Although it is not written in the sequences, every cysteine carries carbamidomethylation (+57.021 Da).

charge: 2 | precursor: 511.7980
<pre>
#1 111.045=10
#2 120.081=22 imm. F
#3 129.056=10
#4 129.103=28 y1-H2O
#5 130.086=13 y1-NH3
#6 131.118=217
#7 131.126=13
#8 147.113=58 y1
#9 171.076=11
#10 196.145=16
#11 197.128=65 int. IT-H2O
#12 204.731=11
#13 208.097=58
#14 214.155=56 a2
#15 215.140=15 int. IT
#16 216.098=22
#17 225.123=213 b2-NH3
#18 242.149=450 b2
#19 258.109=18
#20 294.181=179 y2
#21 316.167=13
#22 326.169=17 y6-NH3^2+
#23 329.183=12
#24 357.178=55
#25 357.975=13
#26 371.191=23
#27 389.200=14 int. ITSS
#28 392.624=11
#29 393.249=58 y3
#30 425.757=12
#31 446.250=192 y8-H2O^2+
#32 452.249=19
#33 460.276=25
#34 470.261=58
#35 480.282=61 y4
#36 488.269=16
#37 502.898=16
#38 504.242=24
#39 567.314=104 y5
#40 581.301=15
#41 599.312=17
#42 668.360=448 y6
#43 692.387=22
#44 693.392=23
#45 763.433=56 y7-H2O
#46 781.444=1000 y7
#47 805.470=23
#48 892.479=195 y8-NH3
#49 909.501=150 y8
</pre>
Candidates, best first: {"IQITSSVFK": "99%"}
Formula: C47H79N11O14
Calculated mass: 1021.5808 Da
Precursor error: +0.6 ppm
Explained intensity: 81%
Cleavages seen: 8 of 8
Protein match: Cilia- and flagella-associated protein 300 (CFAP300, Q9BRQ4)
Protein positions: 213-221
Precursor neutral mass: 1021.581 Da

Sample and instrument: The biological source of the sample is Homo sapiens. Enzymatic digestion was performed using trypsin. Fragmentation: HCD.